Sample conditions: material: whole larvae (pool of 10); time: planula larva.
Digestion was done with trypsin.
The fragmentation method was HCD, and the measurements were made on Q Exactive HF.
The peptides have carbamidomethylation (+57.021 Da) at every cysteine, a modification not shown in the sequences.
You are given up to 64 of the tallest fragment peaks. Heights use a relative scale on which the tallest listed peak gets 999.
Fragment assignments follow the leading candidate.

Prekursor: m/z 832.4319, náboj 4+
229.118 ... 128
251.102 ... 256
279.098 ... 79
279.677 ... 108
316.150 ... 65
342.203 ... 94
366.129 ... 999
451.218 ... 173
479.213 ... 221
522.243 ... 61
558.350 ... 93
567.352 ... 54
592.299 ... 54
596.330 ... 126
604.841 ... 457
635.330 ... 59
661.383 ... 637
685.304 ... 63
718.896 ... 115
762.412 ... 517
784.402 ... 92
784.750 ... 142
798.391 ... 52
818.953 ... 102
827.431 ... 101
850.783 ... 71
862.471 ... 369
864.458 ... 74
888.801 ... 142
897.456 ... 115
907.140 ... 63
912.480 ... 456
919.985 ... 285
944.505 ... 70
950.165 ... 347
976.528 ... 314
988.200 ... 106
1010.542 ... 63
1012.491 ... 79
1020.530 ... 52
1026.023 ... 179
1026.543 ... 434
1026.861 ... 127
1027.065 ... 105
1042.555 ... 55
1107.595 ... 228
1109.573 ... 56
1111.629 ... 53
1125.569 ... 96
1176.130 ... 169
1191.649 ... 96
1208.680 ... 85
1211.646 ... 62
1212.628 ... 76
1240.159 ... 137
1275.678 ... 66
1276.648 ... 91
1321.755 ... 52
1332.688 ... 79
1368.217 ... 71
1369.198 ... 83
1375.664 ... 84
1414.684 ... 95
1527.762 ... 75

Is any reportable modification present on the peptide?
No, there is none to report.

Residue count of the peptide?
Residue count: 30.

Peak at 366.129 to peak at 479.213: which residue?
Between the peaks lies a gap of 113.084, matching leucine or isoleucine (L/I), for which the residue mass is 113.084.

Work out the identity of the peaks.
366.129 b3
661.383 y11^2
762.412 y13^2
604.841 y10^2
912.480 y25^3
862.471 y15^2
950.165 y26^3
976.528 y17^2
919.985 y16^2
251.102 b2
1107.595 y19^2
479.213 b4
451.218 a4
1176.130 y20^2
888.801 y24^3
1240.159 y22^2
229.118 int. DI
596.330 y10-17^2
718.896 y12^2
279.677 y4^2
818.953 y14^2
1191.649 y10-17
342.203 int. DIL
558.350 y4
1208.680 y10
1375.664 b13
1332.688 y24^2
279.098 int. YD
850.783 y23^3
1368.217 y25^2
1275.678 y23^2
316.150 int. IDS
1211.646 y21^2
1109.573 prec^3
592.299 b5
1111.629 y9
1321.755 y11

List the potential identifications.
#1 SYDILANAGAHYVIDSISDLPPVIEDINRR (firm, 99%)